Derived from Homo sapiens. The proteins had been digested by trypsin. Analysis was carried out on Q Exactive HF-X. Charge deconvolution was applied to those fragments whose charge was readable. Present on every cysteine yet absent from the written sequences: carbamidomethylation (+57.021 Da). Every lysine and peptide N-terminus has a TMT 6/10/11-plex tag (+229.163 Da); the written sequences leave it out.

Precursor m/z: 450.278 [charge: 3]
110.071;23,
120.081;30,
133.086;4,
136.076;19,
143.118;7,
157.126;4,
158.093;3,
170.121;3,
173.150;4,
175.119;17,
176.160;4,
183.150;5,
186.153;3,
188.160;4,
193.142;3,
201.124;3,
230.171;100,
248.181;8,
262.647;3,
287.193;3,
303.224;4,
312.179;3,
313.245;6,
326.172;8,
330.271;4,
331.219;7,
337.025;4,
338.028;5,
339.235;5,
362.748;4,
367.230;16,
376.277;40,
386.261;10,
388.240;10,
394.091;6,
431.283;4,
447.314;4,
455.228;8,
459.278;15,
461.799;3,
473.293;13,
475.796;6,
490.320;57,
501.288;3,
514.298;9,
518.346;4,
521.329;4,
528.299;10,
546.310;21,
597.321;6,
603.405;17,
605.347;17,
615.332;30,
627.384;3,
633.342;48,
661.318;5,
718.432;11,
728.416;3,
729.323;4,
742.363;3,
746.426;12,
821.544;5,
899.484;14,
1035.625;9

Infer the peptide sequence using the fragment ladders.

For precursor m/z 450.278 and charge 3+: neutral mass 1347.812 Da.

The y series is read from the C-terminus and starts from water plus a proton (19.018):
y1 376.277: +357.259 = K(+229.16)
y2 490.320: +114.043 = N
y3 603.405: +113.085 = L/I
Gap between the last y ion and the whole peptide (MH+): 745.41 = an unread stretch

b-ion ladder, read starting at the N-terminus, from a single proton (1.007):
b1 331.219: +330.212 = T with the terminal +229.16
b2 388.240: +57.021 = G
b3 459.278: +71.038 = A
b4 546.310: +87.032 = S
b5 633.342: +87.032 = S
b6 746.426: +113.084 = L/I
MH+ - H2O - last b ion: 584.38 = an unread stretch

So the match is TGASSLLNK, and its mass works out to 1347.813 Da. The steps do not tell L from I, so the letters chosen there are not shown by the ladders.

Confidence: near certain, 99%
Peaks accounted for:
201.124	internal SL
230.171	cleaved tag
303.224	a(1)
331.219	b(1)
376.277	y(1)
388.240	b(2)
431.283	a(3)
459.278	b(3)
473.293	y(2)-NH3
490.320	y(2)
528.299	b(4)-H2O
546.310	b(4)
603.405	y(3)
605.347	a(5)
615.332	b(5)-H2O
633.342	b(5)
718.432	a(6)
728.416	b(6)-H2O
746.426	b(6)